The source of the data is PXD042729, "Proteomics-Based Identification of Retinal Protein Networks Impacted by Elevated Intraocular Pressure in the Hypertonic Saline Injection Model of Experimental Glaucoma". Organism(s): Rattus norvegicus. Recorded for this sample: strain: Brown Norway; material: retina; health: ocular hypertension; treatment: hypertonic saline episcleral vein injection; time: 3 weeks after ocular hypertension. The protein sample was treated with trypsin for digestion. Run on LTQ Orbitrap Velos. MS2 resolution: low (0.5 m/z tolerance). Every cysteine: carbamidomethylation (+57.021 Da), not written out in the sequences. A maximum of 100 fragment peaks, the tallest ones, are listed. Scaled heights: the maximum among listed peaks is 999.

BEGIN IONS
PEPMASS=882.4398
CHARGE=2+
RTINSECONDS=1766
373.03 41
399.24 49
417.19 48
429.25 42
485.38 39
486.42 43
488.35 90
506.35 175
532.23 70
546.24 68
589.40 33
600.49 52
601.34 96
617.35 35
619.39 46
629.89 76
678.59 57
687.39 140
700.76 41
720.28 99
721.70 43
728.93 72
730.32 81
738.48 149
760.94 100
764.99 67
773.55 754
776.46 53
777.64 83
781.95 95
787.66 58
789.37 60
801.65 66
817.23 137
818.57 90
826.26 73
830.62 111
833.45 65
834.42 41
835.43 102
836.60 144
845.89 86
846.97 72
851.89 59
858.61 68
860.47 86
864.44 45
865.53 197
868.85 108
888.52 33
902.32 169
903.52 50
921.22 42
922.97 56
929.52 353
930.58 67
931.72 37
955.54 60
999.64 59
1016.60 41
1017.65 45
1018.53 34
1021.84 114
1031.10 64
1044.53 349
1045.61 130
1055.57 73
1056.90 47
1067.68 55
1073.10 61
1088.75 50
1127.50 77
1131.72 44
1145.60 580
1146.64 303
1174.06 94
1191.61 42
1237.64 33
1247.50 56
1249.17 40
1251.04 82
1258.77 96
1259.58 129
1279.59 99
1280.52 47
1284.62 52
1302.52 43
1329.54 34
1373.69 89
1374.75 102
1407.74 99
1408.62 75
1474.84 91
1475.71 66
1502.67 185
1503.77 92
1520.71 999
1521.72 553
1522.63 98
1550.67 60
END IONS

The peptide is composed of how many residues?
The peptide is 16 residues long.

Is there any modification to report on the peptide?
No, none.

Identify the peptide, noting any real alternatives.
AFATDITDAEEDKIPK
Confidence in the match: 99%

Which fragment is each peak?
- b14, 1520.71
- y14^2, 773.55
- y10, 1145.60
- b14 M+1, 1521.72
- y8, 929.52
- y9, 1044.53
- y10 M+1, 1146.64
- b14-H2O, 1502.67
- b5, 506.35
- y12^2, 687.39
- y9 M+1, 1045.61
- b8, 835.43
- b14^2, 760.94
- b7, 720.28
- b12, 1279.59
- b13, 1407.74
- y11, 1258.77
- b6-H2O, 601.34
- b14-H2O M+1, 1503.77
- y13, 1474.84
- b5-H2O, 488.35
- y12, 1373.69
- y10-H2O, 1127.50
- y11^2, 629.89
- b13 M+1, 1408.62
- y7, 858.61
- y8 M+1, 930.58
- y13 M+1, 1475.71
- y5, 600.49
- b12 M+1, 1280.52
- b6, 619.39
- y4, 485.38
- b9-H2O, 888.52

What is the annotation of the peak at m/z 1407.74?
m/z 1407.74 corresponds to b13, i.e. the first 13 residues (AFATDITDAEEDK), charge 1+.

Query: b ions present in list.
b5, b6, b7, b8, b12, b13 and b14.

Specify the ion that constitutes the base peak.
What appears at m/z 1520.71 is b14, namely the first 14 residues (AFATDITDAEEDKI), charge 1+.